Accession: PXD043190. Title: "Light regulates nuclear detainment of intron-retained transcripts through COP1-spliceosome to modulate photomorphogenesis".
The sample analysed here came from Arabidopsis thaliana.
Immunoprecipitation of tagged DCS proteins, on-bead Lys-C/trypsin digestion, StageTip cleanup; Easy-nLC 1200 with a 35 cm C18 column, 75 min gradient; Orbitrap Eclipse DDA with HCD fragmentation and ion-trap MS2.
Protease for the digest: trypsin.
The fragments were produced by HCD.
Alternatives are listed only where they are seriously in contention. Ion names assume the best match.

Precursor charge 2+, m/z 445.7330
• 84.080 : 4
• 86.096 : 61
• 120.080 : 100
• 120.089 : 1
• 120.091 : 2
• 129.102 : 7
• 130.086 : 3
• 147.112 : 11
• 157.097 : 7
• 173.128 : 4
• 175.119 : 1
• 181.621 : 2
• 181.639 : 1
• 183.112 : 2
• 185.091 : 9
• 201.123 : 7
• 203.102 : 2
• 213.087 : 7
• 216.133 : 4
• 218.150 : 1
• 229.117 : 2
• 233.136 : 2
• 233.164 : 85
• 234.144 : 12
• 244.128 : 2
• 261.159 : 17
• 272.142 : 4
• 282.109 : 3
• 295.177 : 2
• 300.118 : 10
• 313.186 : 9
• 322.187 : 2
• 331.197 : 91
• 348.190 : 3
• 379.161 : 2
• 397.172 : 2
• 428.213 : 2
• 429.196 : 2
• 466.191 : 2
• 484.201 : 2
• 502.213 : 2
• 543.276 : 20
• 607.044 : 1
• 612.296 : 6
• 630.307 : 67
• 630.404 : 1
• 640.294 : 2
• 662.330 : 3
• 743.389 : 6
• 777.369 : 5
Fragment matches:
* 120.08 = immonium F
* 331.20 = y3+
* 233.16 = a2+
* 630.31 = y6+
* 86.10 = immonium L/I
* 543.28 = y5+
* 261.16 = b2+
* 234.14 = y2+
* 147.11 = y1+
* 300.12 = SPD internal
* 185.09 = SP internal
* 313.19 = y3-H2O+
* 157.10 = SP-CO internal
* 201.12 = IS internal
* 213.09 = PD internal
* 129.10 = y1-H2O+
* 612.30 = y6-H2O+
* 743.39 = y7+
* 272.14 = y5++
* 84.08 = immonium K-NH3
* 216.13 = y2-H2O+
* 173.13 = IS-CO internal
* 130.09 = y1-NH3+
* 282.11 = SPD-H2O internal
* 348.19 = b3+
* 397.17 = SPDP internal
* 429.20 = y4-NH3+
* 428.21 = y4-H2O+
* 183.11 = IS-H2O internal
Peptide candidates:
1) FISPDPSK: 99%
Modified residues: none
Monoisotopic mass: 889.4545 Da
Mass error: -3.5 ppm
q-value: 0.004
Measured neutral mass: 889.451 Da
Residues whose order the peaks leave open: P4-D5